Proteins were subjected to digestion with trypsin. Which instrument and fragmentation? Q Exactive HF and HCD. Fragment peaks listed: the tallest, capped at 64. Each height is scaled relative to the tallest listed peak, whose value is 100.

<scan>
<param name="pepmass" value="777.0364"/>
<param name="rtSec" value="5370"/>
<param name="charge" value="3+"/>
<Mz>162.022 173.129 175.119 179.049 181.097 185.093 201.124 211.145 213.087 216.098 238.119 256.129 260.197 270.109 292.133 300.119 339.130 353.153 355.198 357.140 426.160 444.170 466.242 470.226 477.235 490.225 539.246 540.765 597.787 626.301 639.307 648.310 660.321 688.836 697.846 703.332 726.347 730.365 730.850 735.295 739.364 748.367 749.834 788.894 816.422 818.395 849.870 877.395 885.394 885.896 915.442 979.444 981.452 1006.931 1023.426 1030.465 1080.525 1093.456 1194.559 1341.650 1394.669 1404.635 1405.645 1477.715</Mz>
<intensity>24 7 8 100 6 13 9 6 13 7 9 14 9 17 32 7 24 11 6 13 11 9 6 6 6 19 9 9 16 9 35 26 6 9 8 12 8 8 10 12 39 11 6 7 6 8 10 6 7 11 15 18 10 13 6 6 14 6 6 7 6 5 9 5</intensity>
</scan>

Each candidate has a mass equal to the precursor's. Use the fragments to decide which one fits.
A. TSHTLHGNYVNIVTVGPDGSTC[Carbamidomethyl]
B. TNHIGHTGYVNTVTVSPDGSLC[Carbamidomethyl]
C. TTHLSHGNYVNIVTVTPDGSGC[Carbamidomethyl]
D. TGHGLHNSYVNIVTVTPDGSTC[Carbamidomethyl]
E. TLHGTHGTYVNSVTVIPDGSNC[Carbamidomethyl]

(B)

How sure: 99%
Peak identities:
173.129,internal-TV-CO
179.049,y1
185.093,internal-SP
201.124,internal-TV
213.087,internal-PD
216.098,b2
270.109,internal-PDG
292.133,y2
300.119,internal-SPD
353.153,b3
357.140,internal-SPDG
466.242,b4
470.226,internal-PDGSL
540.765,b10(2+)
597.787,b11(2+)
639.307,b12-H2O(2+)
648.310,b12(2+)
660.321,b6
688.836,b13-H2O(2+)
697.846,b13(2+)
735.295,y7
739.364,b14-H2O(2+)
748.367,b14(2+)
788.894,b15-H2O(2+)
818.395,b8
981.452,b9
1080.525,b10
1194.559,b11
1394.669,b13
1477.715,b14-H2O